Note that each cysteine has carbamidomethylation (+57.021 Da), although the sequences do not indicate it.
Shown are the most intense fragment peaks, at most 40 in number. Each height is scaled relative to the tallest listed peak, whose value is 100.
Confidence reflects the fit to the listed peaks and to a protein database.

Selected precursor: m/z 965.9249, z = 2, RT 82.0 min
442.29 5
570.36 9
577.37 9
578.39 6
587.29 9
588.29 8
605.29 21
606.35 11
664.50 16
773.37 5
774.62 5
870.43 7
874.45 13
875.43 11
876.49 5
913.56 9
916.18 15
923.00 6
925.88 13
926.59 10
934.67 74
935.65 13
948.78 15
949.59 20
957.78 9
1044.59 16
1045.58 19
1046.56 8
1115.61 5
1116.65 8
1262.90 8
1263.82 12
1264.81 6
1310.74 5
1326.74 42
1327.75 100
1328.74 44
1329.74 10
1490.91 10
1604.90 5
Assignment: TPENYPNAGLTM[+15.9949]NYCR[+14.0157]
Match probability: 40%
Measured neutral mass: 1929.835 Da
Ions assigned:
m/z 773.37: y5
m/z 874.45: y6
m/z 1044.59: y8
m/z 1115.61: y9
m/z 1326.74: y11
m/z 442.29: b4
m/z 605.29: b5
m/z 587.29: b5-H2O
m/z 870.43: b8-NH3
m/z 926.59: b9-H2O
m/z 577.37: a5
m/z 606.35: b5 iso1

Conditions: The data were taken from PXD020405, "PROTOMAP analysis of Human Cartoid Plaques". Derived from Homo sapiens. 100 µg protein extract separated on 10% SDS-PAGE; each lane cut into 22 bands, in-gel trypsin digestion; label-free LC-MS/MS on LTQ or LTQ Orbitrap Velos. Experimental condition: material: carotid atherosclerotic plaque tissue; clinical group: carotid atherosclerosis; method: SDS-PAGE in-gel tryptic digest, label-free LC-MS/MS; fraction: gel band 9. Digested with trypsin. Which fragmentation method? CID. The fragment scans are low resolution (about ±0.5 m/z).